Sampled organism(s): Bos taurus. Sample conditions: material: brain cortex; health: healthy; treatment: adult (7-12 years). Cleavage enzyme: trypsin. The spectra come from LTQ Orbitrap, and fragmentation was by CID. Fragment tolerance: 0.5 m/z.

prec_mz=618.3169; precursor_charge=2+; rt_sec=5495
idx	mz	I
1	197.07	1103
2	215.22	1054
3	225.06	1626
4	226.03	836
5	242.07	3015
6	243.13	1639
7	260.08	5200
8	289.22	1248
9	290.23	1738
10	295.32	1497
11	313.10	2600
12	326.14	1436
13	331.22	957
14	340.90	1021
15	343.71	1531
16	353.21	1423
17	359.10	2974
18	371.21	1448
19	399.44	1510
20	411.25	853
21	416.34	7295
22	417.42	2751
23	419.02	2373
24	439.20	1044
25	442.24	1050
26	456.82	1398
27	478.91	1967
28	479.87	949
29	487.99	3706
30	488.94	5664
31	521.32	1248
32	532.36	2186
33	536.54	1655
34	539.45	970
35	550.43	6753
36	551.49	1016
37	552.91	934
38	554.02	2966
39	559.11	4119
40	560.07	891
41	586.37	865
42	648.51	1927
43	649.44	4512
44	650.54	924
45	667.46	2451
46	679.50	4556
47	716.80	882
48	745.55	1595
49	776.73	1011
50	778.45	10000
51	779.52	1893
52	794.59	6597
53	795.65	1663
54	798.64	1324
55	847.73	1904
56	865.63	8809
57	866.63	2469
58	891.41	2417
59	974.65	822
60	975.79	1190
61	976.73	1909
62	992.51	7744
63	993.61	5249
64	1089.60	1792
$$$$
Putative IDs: {"(ac)-SLQADFDKAAK": 0.99}
Molecular formula: C54H86N14O19; Precursor mass error: -0.1 ppm; Bonds covered: 9 of 10; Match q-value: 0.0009; Taxon: Bos taurus
Annotation:
- 865.63: y(8)
- 794.59: y(7)
- 993.61: y(9)
- 679.50: y(6)
- 554.02: y(10)(2+)
- 417.42: y(4)
- 866.63: y(8) M+1
- 532.36: y(5)
- 1089.60: b(10)
- 795.65: y(7) M+1
- 399.44: y(4)-H2O
- 371.21: b(3)
- 353.21: b(3)-H2O
- 289.22: y(3)
- 215.22: a(2)
- 442.24: b(4)
- 539.45: b(5)-H2O